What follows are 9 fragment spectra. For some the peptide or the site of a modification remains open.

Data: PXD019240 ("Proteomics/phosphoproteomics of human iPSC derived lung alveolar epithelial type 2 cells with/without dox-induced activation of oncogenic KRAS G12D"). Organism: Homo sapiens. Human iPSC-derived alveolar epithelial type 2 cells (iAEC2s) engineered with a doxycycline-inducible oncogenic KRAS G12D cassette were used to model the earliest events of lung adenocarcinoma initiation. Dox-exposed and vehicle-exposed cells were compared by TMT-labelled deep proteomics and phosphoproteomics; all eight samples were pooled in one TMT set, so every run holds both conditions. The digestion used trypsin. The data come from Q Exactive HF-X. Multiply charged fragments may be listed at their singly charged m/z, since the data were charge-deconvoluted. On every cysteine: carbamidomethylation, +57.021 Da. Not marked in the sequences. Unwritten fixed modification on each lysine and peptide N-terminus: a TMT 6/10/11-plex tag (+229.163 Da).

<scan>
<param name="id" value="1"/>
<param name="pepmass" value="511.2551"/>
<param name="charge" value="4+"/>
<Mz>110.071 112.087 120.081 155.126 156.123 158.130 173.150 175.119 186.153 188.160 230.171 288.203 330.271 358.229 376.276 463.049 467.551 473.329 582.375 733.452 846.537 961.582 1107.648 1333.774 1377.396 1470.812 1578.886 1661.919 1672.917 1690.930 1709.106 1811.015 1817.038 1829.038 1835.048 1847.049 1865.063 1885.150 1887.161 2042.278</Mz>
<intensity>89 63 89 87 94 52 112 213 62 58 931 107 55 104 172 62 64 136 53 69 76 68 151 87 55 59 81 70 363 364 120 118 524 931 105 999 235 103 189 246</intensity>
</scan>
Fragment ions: 175.12 y1, 733.45 y4, 846.54 y5, 1107.65 y7, 358.23 b1, 112.09 immonium R-NH3, 120.08 immonium F, 230.17 cleaved tag
Likeliest peptide: QS(ph)S(ph)SRFNLSKNR (about even, 45%) / QS(ph)SS(ph)RFNLSKNR (less likely, 25%) / QSS(ph)S(ph)RFNLSKNR (less likely, 20%)
From protein: Serine/threonine-protein phosphatase 2A 56 kDa regulatory subunit delta isoform (PPP2R5D, Q14738)
Location: 87-98

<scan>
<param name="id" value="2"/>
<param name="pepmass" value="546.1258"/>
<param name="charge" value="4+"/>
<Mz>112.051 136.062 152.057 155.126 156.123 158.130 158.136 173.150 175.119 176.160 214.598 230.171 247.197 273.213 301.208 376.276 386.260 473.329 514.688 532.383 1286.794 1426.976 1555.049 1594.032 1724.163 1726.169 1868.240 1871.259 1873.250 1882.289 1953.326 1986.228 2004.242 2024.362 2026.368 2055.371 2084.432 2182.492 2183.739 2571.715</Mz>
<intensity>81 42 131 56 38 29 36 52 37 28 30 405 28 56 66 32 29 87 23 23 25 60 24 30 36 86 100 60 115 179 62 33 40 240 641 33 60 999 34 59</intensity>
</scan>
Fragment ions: 376.28 y1, 473.33 y2, 1426.98 y7, 301.21 b1, 273.21 a1, 230.17 cleaved tag
Likeliest peptide: APKPKAAKPK (highly likely, 90%)
Mods: only the fixed ones
Calculated mass: 2180.4747 Da
From protein: Histone H1.3 (H1-3, P16402)
Location: 195-204

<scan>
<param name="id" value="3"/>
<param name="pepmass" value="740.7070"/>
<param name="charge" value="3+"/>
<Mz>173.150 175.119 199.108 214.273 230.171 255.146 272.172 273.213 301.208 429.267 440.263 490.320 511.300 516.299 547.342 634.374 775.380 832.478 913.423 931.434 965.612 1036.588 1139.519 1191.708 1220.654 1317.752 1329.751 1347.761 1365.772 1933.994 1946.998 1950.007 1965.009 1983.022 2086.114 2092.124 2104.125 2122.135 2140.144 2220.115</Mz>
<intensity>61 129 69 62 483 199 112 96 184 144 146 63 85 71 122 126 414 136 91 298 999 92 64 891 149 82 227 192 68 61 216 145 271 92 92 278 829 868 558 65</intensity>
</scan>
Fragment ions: 175.12 y1, 272.17 y2, 440.26 y4, 511.30 y5, 965.61 y7, 1191.71 y9, 301.21 b1, 429.27 b2, 516.30 b3, 775.38 b6, 255.15 y2-NH3, 1347.76 y11-H3PO4, 931.43 b8-H3PO4, 273.21 a1, 2220.12 precursor, 230.17 cleaved tag
Likeliest peptide: AQSGSDSS(ph)PEPKAPAPR (highly likely, 85%) / AQSGSDS(ph)SPEPKAPAPR (less likely, 10%)
Mods: phosphorylation on S8
Calculated mass: 2219.0989 Da
From protein: Serine/arginine repetitive matrix protein 2 (SRRM2, Q9UQ35)
Location: 1614-1630

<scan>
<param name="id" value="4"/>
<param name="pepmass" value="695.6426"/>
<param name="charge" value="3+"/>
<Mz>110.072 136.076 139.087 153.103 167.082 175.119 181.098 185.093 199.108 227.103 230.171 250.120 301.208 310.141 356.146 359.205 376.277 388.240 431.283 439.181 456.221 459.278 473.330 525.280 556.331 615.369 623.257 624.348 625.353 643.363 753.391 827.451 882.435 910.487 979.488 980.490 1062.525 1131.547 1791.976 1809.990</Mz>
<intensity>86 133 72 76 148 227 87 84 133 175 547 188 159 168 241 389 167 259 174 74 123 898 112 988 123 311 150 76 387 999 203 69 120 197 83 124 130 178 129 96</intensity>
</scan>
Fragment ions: 175.12 y1, 359.21 y3, 623.26 y5, 301.21 b1, 388.24 b2, 459.28 b3, 556.33 b4, 643.36 b5, 827.45 b7, 525.28 y5-H3PO4, 624.35 y6-H3PO4, 753.39 y7-H3PO4, 882.44 y8-H3PO4, 979.49 y9-H3PO4, 625.35 b5-H2O, 910.49 b8-H3PO4, 431.28 a3, 615.37 a5, 167.08 int. PS-H2O, 185.09 int. PS, 199.11 int. PE-CO, 227.10 int. PE, 356.15 int. PEE, 230.17 cleaved tag
Likeliest peptide: ASAPSPST(ph)PEEVPS(ph)PSR (highly likely, 95%)
Mods: phosphorylation on T8 and phosphorylation on S14
Calculated mass: 2083.9067 Da
From protein: Zinc finger protein with KRAB and SCAN domains 2 (ZKSCAN2, Q63HK3)
Location: 587-603

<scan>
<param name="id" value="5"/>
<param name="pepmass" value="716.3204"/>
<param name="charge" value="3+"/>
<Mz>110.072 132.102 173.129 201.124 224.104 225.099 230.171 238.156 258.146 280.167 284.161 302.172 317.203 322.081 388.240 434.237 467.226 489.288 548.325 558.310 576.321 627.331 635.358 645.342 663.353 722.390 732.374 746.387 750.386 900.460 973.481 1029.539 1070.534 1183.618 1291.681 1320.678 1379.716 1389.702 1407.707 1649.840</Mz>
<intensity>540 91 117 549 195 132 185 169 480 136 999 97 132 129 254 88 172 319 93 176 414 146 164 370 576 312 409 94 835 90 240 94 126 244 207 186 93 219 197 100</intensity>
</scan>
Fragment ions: 132.10 y1, 317.20 b1, 388.24 b2, 489.29 b3, 576.32 b4, 663.35 b5, 750.39 b6, 201.12 y2-H3PO4, 302.17 y3-H3PO4, 558.31 b4-H2O, 645.34 b5-H2O, 732.37 b6-H2O, 973.48 b9-H3PO4, 1070.53 b10-H3PO4, 1183.62 b11-H3PO4, 1320.68 b12-H3PO4, 1407.71 b13-H3PO4, 1649.84 b15-H3PO4, 548.33 a4, 635.36 a5, 722.39 a6, 225.10 int. HS, 322.08 int. PGS(ph), 467.23 int. HSLE, 110.07 immonium H, 230.17 cleaved tag
Likeliest peptide: SATSSSPGS(ph)PLHSLETS(ph)L (more likely than not, 80%) / SATSSSPGS(ph)PLHSLET(ph)SL (less likely, 5%) / SATSSSPGS(ph)PIHSLET(ph)SL (less likely, 5%)

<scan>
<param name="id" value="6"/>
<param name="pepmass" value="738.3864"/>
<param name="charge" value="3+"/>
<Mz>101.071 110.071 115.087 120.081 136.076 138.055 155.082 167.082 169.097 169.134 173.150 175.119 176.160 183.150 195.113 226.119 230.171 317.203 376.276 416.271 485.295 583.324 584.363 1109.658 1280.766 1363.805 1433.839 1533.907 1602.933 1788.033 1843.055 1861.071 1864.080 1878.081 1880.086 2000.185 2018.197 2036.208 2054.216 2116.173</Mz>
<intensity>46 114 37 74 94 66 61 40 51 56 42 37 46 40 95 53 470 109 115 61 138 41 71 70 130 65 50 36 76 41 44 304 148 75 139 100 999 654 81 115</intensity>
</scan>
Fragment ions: 376.28 y1, 1109.66 y5, 317.20 b1, 416.27 b2, 1433.84 y9-H3PO4, 485.30 b3-H3PO4, 584.36 b4-H3PO4, 230.17 cleaved tag
Likeliest peptide: SVS(ph)VAT(ph)GLNMMKK (highly likely, 90%)
Mods: phosphorylation on S3 and phosphorylation on T6
Calculated mass: 2212.1371 Da
From protein: BAR/IMD domain-containing adapter protein 2-like 1 (BAIAP2L1, Q9UHR4)
Location: 329-341

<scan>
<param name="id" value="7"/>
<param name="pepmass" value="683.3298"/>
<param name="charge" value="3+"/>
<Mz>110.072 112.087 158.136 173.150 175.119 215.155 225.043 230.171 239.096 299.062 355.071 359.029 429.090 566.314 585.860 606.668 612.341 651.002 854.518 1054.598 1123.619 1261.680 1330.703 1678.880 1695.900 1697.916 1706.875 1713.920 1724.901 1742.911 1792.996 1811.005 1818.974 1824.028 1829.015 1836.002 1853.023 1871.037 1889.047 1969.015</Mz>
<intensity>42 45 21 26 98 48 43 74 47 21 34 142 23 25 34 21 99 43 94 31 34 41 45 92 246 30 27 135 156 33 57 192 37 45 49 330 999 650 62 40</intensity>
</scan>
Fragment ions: 175.12 y1, 854.52 y6, 1054.60 y8, 1123.62 y9-H3PO4, 110.07 immonium H, 112.09 immonium R-NH3, 230.17 cleaved tag
Likeliest peptide: HRS(ph)HS(ph)AEGGKHAR (highly likely, 90%)
Mods: phosphorylation on S3 and phosphorylation on S5
Calculated mass: 2046.9668 Da
From protein: Cyclin-dependent kinase 11B (CDK11B, P21127)
Location: 111-123

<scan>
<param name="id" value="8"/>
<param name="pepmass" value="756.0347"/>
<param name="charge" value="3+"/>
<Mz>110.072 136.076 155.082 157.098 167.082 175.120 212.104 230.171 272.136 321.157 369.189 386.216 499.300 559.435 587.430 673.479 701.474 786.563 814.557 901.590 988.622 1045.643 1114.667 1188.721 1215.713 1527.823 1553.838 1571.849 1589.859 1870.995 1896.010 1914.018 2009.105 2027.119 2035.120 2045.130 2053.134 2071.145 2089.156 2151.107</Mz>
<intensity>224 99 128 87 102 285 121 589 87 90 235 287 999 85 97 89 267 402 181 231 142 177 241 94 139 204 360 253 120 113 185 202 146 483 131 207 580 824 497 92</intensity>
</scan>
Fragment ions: 175.12 y1, 386.22 y3, 499.30 y4, 587.43 b1, 701.47 b2, 814.56 b3, 901.59 b4, 988.62 b5, 1045.64 b6, 272.14 y2-NH3, 369.19 y3-NH3, 1114.67 b7-H3PO4, 1215.71 b8-H3PO4, 559.44 a1, 673.48 a2, 786.56 a3, 230.17 cleaved tag
Likeliest peptide: KNISSGS(ph)TTS(ph)ADLPNR (less likely, 25%) / KNISSGST(ph)TS(ph)ADLPNR (less likely, 20%) / KNISSGS(ph)TT(ph)SADLPNR (less likely, 20%) / KNISSGSTT(ph)S(ph)ADLPNR (less likely, 15%) / something else (less likely, 20%)

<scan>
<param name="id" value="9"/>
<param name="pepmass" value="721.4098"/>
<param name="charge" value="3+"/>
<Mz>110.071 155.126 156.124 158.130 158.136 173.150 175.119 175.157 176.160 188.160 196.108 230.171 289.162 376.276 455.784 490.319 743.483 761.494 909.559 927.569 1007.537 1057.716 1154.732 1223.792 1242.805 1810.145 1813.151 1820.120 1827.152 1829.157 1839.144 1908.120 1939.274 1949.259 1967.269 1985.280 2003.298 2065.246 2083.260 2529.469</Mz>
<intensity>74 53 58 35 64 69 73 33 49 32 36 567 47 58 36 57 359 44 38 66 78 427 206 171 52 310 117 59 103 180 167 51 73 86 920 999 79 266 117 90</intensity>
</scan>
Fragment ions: 376.28 y1, 490.32 y2, 1057.72 y5, 1223.79 y7-H3PO4, 743.48 b3-H3PO4, 1007.54 b5-H3PO4, 230.17 cleaved tag
Likeliest peptide: SKS(ph)PS(ph)PLKNK (highly likely, 85%) / S(ph)KSPS(ph)PLKNK (less likely, 5%)
Mods: phosphorylation on S3 and phosphorylation on S5
Calculated mass: 2161.2084 Da
From protein: Pre-mRNA cleavage complex 2 protein Pcf11 (PCF11, O94913)
Location: 368-377